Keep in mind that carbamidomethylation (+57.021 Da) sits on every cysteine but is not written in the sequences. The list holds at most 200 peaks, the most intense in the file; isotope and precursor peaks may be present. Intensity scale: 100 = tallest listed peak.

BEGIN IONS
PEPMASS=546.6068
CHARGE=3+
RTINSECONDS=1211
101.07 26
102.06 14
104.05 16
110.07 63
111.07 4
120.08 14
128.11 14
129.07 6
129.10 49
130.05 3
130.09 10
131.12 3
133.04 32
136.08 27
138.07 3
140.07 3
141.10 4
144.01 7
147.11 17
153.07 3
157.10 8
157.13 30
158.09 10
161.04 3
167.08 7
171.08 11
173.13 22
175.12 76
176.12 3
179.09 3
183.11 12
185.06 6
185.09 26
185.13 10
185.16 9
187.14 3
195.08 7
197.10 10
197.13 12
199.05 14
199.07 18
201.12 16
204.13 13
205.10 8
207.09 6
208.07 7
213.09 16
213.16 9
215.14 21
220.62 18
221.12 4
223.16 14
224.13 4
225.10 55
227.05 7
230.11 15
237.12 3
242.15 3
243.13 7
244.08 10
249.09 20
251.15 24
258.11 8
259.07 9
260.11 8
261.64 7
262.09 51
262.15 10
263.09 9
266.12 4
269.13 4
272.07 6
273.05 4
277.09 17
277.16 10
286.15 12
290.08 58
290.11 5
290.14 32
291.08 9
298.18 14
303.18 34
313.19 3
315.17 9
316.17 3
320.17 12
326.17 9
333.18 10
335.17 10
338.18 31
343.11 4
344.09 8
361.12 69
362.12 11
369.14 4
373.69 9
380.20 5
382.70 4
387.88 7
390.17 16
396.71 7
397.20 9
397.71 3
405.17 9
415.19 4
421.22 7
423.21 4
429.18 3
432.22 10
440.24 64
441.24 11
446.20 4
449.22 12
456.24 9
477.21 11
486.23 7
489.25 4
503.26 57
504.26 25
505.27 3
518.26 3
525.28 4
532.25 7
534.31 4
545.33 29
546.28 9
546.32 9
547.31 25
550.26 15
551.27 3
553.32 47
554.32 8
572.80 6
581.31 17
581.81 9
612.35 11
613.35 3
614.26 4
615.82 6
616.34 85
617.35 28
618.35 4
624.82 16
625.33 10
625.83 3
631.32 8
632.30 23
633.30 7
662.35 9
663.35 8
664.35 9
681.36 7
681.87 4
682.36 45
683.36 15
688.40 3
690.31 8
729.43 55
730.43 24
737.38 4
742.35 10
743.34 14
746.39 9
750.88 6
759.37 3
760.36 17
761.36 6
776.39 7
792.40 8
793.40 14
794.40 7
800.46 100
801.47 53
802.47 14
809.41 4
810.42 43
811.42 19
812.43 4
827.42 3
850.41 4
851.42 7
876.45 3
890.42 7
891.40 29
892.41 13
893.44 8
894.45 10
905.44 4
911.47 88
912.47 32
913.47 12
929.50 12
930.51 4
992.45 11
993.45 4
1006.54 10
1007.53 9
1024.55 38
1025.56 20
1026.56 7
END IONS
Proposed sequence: M[Oxidation]EISHLTQELHQR
Est. probability: 0.99
Monoisotopic mass: 1636.7991 Da | Precursor error: -0.3 ppm | Share of listed intensity explained: 36% | Source protein: Centrosomal protein of 63 kDa (CEP63, Q96MT8) | Location: 415-427 | Organism: Homo sapiens | Order not shown by the fragments: M1-E2
Annotation:
| m/z | ion |
|---|---|
| 101.07 | imm Q |
| 102.06 | imm E |
| 104.05 | imm M |
| 110.07 | imm H |
| 111.07 | imm H iso1 |
| 158.09 | y1-NH3 |
| 175.12 | y1 |
| 176.12 | y1 iso1 |
| 213.09 | b2-CH4SO |
| 220.62 | y3^2 |
| 221.12 | y3^2 iso1 |
| 249.09 | a2 |
| 259.07 | b2-H2O |
| 277.09 | b2 |
| 277.16 | y4^2 |
| 286.15 | y2-NH3 |
| 303.18 | y2 |
| 320.17 | internal ISH-H2O |
| 326.17 | b3-CH4SO |
| 338.18 | internal ISH |
| 390.17 | b3 |
| 396.71 | y6-H2O^2 |
| 397.20 | y6-NH3^2 |
| 423.21 | y3-NH3 |
| 440.24 | y3 |
| 441.24 | y3 iso1 |
| 456.24 | y7^2 |
| 525.28 | parent-CH4SO^3 |
| 550.26 | b5-CH4SO |
| 551.27 | b5-CH4SO iso1 |
| 553.32 | y4 |
| 554.32 | y4 iso1 |
| 581.31 | y9^2 |
| 581.81 | y9^2 iso1 |
| 614.26 | b5 |
| 615.82 | y10-H2O^2 |
| 624.82 | y10^2 |
| 625.33 | y10^2 iso1 |
| 625.83 | y10^2 iso2 |
| 663.35 | b6-CH4SO |
| 664.35 | y5-H2O |
| 682.36 | y5 |
| 683.36 | y5 iso1 |
| 737.38 | y12-NH3^2 |
| 793.40 | y6-NH3 |
| 794.40 | y6-NH3 iso1 |
| 810.42 | y6 |
| 811.42 | y6 iso1 |
| 812.43 | y6 iso2 |
| 894.45 | y7-NH3 |
| 911.47 | y7 |
| 912.47 | y7 iso1 |
| 913.47 | y7 iso2 |
| 1006.54 | y8-H2O |
| 1007.53 | y8-NH3 |
| 1024.55 | y8 |
| 1025.56 | y8 iso1 |
| 1026.56 | y8 iso2 |

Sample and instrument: Species of origin: Homo sapiens. Cleavage enzyme: trypsin. Note that fragmentation was by HCD.